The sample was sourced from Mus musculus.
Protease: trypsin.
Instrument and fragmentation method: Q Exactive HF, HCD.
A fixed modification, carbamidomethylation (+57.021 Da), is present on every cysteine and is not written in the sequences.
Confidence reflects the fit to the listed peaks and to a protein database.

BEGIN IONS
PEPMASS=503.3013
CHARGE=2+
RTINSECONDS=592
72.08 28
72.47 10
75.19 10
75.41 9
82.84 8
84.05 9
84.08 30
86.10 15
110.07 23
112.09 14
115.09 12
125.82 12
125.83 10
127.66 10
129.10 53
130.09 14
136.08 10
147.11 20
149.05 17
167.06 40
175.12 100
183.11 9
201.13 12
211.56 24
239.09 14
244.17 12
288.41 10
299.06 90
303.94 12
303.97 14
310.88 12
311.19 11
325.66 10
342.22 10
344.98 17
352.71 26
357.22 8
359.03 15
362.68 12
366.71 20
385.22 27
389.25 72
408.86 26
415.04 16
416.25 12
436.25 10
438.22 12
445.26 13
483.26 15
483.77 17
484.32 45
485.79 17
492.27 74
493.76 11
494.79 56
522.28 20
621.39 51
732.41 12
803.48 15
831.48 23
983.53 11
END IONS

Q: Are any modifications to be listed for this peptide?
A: No reportable modification.

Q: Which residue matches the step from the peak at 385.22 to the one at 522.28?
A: Delta = 137.06; match: histidine (H) (residue mass 137.06).

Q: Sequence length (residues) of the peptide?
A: The peptide is 8 residues long.

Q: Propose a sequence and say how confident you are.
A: VERHPLVR [95%]

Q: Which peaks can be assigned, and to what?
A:
m/z 72.08: V immonium
m/z 84.05: E-H2O immonium
m/z 86.10: L/I immonium
m/z 110.07: H immonium
m/z 112.09: R-NH3 immonium
m/z 175.12: y1
m/z 201.13: a2
m/z 311.19: y5²⁺
m/z 357.22: a3
m/z 366.71: b6²⁺
m/z 385.22: b3
m/z 389.25: y6²⁺
m/z 416.25: b7²⁺
m/z 445.26: y7-NH3²⁺
m/z 484.32: y4
m/z 494.79: p-NH3²⁺
m/z 522.28: b4
m/z 621.39: y5
m/z 732.41: b6
m/z 831.48: b7

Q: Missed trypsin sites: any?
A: 1 in total, after R3.